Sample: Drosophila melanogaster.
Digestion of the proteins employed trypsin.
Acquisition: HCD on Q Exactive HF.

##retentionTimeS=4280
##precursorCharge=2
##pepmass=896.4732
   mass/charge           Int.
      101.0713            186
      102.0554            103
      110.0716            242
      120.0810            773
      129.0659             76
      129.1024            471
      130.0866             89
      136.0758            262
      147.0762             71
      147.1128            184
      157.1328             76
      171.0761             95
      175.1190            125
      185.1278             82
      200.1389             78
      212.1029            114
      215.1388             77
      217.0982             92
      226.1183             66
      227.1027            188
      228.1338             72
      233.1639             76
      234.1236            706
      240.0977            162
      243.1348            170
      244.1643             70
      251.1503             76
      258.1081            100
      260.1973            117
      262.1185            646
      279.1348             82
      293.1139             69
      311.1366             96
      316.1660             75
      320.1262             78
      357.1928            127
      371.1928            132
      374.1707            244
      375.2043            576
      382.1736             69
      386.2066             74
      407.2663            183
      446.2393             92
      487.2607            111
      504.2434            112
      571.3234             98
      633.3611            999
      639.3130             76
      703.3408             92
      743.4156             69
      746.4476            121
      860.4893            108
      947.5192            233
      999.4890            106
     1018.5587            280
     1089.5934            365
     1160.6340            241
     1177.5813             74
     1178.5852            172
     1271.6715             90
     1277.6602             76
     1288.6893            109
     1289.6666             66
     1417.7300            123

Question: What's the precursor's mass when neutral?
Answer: Using (m/z − 1.00728) × 2, the mass is 1790.932 Da.

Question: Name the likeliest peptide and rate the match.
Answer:
* NFLEQAAASNLPEFLK - 0.99

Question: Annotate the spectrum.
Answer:
| m/z | ion |
|---|---|
| 633.36 | y5 |
| 120.08 | immonium F |
| 234.12 | a2 |
| 262.12 | b2 |
| 375.20 | b3 |
| 129.10 | y1-H2O |
| 1089.59 | y10 |
| 1018.56 | y9 |
| 374.17 | int(PEF) |
| 1160.63 | y11 |
| 947.52 | y8 |
| 227.10 | int(PE) |
| 101.07 | immonium Q |
| 147.11 | y1 |
| 407.27 | y3 |
| 243.13 | int(LE) |
| 240.10 | int(EQ-H2O) |
| 371.19 | int(LEQ) |
| 357.19 | b3-H2O |
| 1417.73 | y13 |
| 746.45 | y6 |
| 260.20 | y2 |
| 504.24 | b4 |
| 1288.69 | y12 |
| 860.49 | y7 |
| 102.06 | immonium E |
| 258.11 | int(EQ) |
| 703.34 | b6 |
| 1271.67 | y12-NH3 |
| 130.09 | y1-NH3 |
| 200.14 | int(NL-CO) |
| 215.14 | int(LE-CO) |
| 386.21 | int(ASNL) |
| 228.13 | int(NL) |

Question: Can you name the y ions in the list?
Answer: y1, y2, y3, y5, y6, y7, y8, y9, y10, y11, y12 and y13.

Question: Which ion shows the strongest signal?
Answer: The peak at m/z 633.3611 is assigned to y5, which represents the last 5 residues (PEFLK), charge 1+.

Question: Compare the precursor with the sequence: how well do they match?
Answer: A theoretical m/z of 896.4674 puts the error at +6.4 ppm.

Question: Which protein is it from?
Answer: Importin subunit beta (Fs(2)Ket, O18388), residues 29 to 44.